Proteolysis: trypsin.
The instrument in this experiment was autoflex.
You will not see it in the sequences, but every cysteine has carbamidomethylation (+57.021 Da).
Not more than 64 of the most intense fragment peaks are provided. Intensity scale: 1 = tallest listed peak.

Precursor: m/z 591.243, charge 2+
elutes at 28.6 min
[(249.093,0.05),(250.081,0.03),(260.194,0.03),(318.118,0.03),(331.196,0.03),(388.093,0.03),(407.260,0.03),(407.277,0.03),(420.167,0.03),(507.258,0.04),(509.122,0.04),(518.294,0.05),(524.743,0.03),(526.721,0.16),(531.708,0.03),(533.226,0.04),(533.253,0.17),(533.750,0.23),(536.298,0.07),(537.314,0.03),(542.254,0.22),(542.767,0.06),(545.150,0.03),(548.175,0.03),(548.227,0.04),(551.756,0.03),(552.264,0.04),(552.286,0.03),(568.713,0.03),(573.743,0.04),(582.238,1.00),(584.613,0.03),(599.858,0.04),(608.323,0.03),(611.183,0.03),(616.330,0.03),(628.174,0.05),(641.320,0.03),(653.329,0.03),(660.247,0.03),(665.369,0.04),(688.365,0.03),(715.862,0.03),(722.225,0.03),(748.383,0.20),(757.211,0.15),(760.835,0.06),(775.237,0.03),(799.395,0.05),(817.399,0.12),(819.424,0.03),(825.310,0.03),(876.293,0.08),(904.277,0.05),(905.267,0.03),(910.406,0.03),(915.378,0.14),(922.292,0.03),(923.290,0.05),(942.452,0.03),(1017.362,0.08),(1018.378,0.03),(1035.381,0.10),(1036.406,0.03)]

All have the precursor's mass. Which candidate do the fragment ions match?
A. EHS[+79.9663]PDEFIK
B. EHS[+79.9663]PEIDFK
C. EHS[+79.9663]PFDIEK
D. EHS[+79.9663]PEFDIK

A: EHS[+79.9663]PDEFIK.

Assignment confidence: 99%
Ions assigned: 249.093 = b2-H2O; 260.194 = y2; 407.260 = y3; 509.122 = internal S[+79.9663]PDE; 518.294 = y4-H2O; 526.721 = y8^2+; 536.298 = y4; 542.254 = p-H3PO4^2+; 582.238 = p-H2O^2+; 628.174 = b5-H2O; 748.383 = y6; 757.211 = b6-H2O; 775.237 = b6; 817.399 = y7-H3PO4; 904.277 = b7-H2O; 915.378 = y7; 922.292 = b7; 1017.362 = b8-H2O; 1035.381 = b8